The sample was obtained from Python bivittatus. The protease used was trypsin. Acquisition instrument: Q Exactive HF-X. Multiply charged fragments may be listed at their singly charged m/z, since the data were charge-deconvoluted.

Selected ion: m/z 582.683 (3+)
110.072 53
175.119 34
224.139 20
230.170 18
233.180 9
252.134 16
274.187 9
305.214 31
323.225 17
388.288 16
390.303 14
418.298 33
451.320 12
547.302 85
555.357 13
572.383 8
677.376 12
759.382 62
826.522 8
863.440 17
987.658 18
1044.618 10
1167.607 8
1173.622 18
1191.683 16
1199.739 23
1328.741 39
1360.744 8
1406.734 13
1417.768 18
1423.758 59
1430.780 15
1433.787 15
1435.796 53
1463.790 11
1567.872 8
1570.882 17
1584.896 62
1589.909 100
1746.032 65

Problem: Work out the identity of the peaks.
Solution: y1 175.119; y4 547.302; y6 759.382; y7 1191.683; y8 1328.741; b1 418.298; b2 555.357; b3 987.658; b5 1199.739; a1 390.303; prec 1746.032; H immonium 110.072; intact tag 305.214

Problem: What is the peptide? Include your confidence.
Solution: (tmtpro)-IHK(tmtpro)PDVC(cam)LR [confident, 99%]

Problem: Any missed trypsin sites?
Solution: No missed sites.